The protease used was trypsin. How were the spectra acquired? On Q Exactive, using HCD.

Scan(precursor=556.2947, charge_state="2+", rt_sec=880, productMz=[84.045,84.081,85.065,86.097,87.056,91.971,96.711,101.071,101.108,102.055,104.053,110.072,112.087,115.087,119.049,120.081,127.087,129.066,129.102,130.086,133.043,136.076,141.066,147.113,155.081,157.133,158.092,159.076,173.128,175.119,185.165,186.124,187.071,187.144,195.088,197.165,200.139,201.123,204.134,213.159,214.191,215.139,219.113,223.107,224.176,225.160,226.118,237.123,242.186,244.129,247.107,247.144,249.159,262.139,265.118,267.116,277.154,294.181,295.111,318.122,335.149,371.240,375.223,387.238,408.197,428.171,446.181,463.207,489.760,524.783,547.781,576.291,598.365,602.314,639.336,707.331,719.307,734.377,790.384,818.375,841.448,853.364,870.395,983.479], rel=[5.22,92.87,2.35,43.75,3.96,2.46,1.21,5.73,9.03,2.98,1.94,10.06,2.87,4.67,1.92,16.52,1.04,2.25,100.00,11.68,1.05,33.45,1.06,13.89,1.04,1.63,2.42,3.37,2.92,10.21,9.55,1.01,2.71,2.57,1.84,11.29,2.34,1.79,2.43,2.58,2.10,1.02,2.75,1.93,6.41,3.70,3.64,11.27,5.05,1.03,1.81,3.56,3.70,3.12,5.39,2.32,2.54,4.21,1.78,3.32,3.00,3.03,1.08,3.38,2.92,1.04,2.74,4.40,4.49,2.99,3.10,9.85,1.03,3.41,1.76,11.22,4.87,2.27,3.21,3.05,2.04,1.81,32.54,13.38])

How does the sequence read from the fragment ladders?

The uncharged mass of the precursor at m/z 556.2947 (2+) is 1110.575 Da.

y series from the C-terminal end, starting value H2O + H+ (19.018):
y1 175.119: +156.101 = R
y2 335.149: +160.030 = C(+57.02)
y3 463.207: +128.058 = Q
y4 576.291: +113.084 = L/I
y5 707.331: +131.040 = M
y6 870.395: +163.064 = Y
y7 983.479: +113.084 = L/I
Gap between the last y ion and the whole peptide (MH+): 128.10 = K

For the matched peptide, KLYMLQC(+57.02)R, the calculated mass is 1110.568 Da. These steps cannot tell L from I.

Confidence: confident
Fragment assignments: 84.045 imm. Q-NH3; 84.081 imm. K-NH3; 86.097 imm. L/I; 101.071 imm. Q; 101.108 a1; 104.053 imm. M; 112.087 imm. R-NH3; 133.043 imm. C(cam); 136.076 imm. Y; 158.092 y1-NH3; 175.119 y1; 214.191 a2; 224.176 b2-H2O; 225.160 b2-NH3; 242.186 b2; 318.122 y2-NH3; 335.149 y2; 387.238 b3-H2O; 408.197 int(LYM); 446.181 y3-NH3; 463.207 y3; 547.781 precursor-NH3 2+; 576.291 y4; 707.331 y5; 853.364 y6-NH3; 870.395 y6; 983.479 y7